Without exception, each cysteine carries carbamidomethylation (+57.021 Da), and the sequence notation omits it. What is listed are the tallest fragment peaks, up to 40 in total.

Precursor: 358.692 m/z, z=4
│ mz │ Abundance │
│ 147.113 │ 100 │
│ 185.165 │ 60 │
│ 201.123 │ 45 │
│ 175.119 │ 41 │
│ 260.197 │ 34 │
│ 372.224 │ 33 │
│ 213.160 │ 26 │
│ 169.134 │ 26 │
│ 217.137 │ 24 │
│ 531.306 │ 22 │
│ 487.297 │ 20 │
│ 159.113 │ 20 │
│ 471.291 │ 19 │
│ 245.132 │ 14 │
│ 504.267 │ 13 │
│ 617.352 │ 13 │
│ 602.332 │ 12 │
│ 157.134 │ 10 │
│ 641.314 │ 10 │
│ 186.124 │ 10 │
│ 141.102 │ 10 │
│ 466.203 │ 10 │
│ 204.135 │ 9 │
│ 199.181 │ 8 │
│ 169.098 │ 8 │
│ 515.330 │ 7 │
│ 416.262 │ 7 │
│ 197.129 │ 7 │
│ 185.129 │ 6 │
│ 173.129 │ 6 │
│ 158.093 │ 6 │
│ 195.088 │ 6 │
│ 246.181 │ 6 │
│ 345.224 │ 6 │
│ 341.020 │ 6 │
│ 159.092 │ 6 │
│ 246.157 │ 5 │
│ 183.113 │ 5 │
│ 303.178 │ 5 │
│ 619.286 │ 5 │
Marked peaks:
175.119  y1
641.314  y6
466.203  b5
158.093  y1-NH3
195.088  b2
246.157  y2
303.178  y3
Leading candidate: HGVDGILVSNHGAR
Estimated probability: 0.90
Mods: none
Molecular formula: C60H98N22O19
Backbone bonds with an ion: 6 of 13
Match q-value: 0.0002
Protein match: 2-Hydroxyacid oxidase 1 (Hao1, B0BNF9)
Location: 250-263
Neutral mass: 1430.739 Da

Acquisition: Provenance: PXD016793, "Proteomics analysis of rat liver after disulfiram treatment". The sample was obtained from Rattus norvegicus. Sample details: strain: Sprague-Dawley; material: liver; treatment: none (standard diet alone); dose: 0 mg/kg body weight; medium: standard diet; time: 12 weeks. Digest: trypsin. MS2 spectra: HCD, acquired on Q Exactive.